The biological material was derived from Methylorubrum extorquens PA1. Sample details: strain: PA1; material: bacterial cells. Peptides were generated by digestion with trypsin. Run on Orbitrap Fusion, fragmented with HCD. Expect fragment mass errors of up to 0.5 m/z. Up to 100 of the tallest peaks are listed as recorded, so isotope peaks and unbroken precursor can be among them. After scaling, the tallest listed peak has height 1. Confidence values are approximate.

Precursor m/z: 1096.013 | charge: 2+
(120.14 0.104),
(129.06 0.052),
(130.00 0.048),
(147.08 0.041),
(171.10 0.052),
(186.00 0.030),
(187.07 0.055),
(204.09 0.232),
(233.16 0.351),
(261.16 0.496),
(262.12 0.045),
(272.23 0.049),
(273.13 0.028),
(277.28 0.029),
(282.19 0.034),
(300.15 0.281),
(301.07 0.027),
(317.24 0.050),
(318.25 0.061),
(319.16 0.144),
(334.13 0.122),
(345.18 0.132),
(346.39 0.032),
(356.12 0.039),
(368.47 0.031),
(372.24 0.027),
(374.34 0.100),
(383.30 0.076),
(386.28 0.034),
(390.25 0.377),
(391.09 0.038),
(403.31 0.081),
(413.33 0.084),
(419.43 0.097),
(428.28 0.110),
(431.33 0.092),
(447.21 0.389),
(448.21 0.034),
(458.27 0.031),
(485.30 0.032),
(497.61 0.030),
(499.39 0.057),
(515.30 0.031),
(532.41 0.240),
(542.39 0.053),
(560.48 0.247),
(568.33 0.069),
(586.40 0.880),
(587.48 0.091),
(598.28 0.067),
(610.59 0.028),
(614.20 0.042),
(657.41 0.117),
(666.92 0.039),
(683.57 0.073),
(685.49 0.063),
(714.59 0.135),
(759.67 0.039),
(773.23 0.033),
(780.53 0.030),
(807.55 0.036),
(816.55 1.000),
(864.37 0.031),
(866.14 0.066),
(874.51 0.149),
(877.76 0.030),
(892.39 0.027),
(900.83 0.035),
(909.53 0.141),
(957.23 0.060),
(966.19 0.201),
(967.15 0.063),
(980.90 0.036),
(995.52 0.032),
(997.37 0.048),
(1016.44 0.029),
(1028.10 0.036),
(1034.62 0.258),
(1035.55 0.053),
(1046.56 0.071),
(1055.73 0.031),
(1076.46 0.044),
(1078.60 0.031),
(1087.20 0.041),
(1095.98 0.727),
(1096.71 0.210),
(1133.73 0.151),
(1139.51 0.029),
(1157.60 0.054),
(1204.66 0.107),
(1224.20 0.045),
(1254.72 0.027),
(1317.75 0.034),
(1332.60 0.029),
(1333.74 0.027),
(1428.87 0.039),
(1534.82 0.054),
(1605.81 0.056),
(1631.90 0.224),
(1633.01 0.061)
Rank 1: FIIGEPSDQAVC(cam)C(cam)GAPVADGK
How sure: 0.99
Modifications: carbamidomethylation on C12 and carbamidomethylation on C13
Calculated monoisotopic mass: 2190.0085 Da
Share of listed intensity explained: 60%
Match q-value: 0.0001
Organism: Methylorubrum extorquens
Measured neutral mass: 2190.011 Da
Stretches of unproven order: F1-I2, P6-D8, G14-A15, P16-V17
Labelled peaks:
- y1, 147.08
- y2, 204.09
- y3, 319.16
- y4, 390.25
- y6, 586.40
- y8, 714.59
- y9, 874.51
- y10, 1034.62
- y11, 1133.73
- y12, 1204.66
- y13, 1332.60
- y13^2, 666.92
- y16, 1631.90
- y16^2, 816.55
- y18^2, 909.53
- y19^2, 966.19
- b2, 261.16
- b3, 374.34
- b4, 431.33
- b5, 560.48
- b11, 1157.60
- b12, 1317.75
- b15, 1605.81
- y4-H2O, 372.24
- y6-H2O, 568.33
- y10-H2O, 1016.44
- b4-H2O, 413.33
- b5-H2O, 542.39
- a2, 233.16
- a4, 403.31
- a5, 532.41
- y7 or b6, 657.41
- p-H2O^2, 1087.20
- y4 M+1, 391.09
- y6 M+1, 587.48
- y10 M+1, 1035.55
- y13 M+1, 1333.74
- y16 M+1, 1633.01